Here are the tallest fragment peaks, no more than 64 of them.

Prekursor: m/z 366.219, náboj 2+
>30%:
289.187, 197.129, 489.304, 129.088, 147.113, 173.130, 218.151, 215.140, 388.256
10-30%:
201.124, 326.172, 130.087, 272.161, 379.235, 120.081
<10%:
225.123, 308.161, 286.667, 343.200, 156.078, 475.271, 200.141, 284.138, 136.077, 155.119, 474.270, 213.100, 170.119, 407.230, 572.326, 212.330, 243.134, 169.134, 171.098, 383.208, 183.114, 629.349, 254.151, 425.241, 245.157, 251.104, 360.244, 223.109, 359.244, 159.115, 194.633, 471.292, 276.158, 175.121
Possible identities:
#1 EITVAAK - 0.98
Modifications: none | Formula: C32H58N8O11 | Calculated mass: 730.4225 Da | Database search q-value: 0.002 | Protein match: Probable transcriptional regulatory protein BruAb1_1702 (BruAb1_1702, Q57BG3) | Position in protein: 31-37 | Species: Brucella abortus | Order taken from the database: E1-I2
Peak assignments: 130.087 [y_1-NH3], 147.113 [y_1], 194.633 [y_4^2+], 200.141 [y_2-H2O], 201.124 [y_2-NH3], 215.140 [a_2], 218.151 [y_2], 225.123 [b_2-H2O], 243.134 [b_2], 245.157 [y_5^2+], 272.161 [y_3-NH3], 289.187 [y_3], 326.172 [b_3-H2O], 343.200 [internal TVAA], 388.256 [y_4], 425.241 [b_4-H2O], 471.292 [y_5-H2O], 489.304 [y_5]

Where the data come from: Organism: Brucella abortus. Brucella abortus was exposed for 3 h to seven single stresses (serum, nutrient starvation, acid/heat/salt/osmotic, peroxide/nitric oxide, oxygen deficiency, iron limitation, polymyxin B) and a combined multi-stress, then compared with a control grown in tryptic soy broth. Label-free proteomics quantified the proteome changes, with two biological and two technical replicates per condition. Conditions of this sample: strain: 104-M; material: cells. enzyme=trypsin. Spectrometer: Q Exactive.